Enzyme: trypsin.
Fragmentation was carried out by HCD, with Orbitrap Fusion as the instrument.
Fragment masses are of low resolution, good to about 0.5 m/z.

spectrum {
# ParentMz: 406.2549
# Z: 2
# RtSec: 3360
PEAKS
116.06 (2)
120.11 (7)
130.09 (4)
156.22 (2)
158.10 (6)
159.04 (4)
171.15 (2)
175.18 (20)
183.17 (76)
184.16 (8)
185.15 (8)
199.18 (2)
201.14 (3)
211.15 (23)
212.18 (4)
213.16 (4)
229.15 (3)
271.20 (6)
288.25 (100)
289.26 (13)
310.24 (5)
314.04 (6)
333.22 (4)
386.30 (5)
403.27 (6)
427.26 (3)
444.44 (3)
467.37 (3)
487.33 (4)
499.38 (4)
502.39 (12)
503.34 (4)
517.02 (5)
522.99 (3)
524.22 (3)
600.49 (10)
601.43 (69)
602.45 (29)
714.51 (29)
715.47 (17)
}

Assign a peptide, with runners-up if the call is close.
PIVVDLR (confidence 0.99)

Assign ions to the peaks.
288.25 [y2], 183.17 [a2], 601.43 [y5], 714.51 [y6], 602.45 [y5 13C], 211.15 [b2], 175.18 [y1], 715.47 [y6 13C], 502.39 [y4], 158.10 [y1-NH3], 403.27 [y3], 271.20 [y2-NH3], 310.24 [b3], 386.30 [y3-NH3], 503.34 [y4 13C], 524.22 [b5]

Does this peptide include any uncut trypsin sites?
No.